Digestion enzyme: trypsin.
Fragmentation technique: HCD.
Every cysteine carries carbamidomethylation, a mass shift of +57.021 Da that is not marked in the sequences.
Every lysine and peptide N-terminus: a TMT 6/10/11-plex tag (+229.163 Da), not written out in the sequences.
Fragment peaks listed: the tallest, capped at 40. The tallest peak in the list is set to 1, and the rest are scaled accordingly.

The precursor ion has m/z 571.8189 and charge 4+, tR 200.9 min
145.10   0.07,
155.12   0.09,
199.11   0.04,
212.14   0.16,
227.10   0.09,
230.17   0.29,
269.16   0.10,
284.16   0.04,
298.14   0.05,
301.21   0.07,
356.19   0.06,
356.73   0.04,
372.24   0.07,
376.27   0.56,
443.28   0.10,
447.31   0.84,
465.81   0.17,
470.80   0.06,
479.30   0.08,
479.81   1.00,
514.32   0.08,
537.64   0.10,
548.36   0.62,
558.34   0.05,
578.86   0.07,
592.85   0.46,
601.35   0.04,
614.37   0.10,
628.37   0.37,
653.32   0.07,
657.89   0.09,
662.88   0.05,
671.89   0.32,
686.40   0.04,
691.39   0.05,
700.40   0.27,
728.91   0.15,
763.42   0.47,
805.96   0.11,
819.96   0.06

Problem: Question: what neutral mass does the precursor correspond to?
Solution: 2283.246 Da. Working: subtract the proton mass 1.00728 from the m/z, then multiply by 4.

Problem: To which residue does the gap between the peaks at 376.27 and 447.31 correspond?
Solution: Between the peaks lies a gap of 71.04, matching alanine (A), for which the residue mass is 71.04.

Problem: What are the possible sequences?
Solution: AAAASKPEASGGS[Phospho]LTAK (prob. 98%)

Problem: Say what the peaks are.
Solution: [(199.11, "int(PE-CO)"), (227.10, "int(PE)"), (230.17, "cleaved tag"), (298.14, "int(PEA)"), (301.21, "b1"), (372.24, "b2"), (376.27, "y1"), (443.28, "b3"), (447.31, "y2"), (470.80, "b6-H2O++"), (479.81, "b6++"), (514.32, "b4"), (548.36, "y3"), (592.85, "b8++"), (601.35, "b5"), (628.37, "b9++"), (662.88, "b10-H2O++"), (671.89, "b10++"), (691.39, "b11-H2O++"), (700.40, "b11++"), (728.91, "b12++"), (763.42, "b13-H3PO4++"), (819.96, "b14-H3PO4++")]

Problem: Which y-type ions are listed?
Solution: y1, y2 and y3.

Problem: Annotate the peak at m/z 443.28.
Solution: At m/z 443.28: b3, corresponding to the first 3 residues (AAA), charge 1+.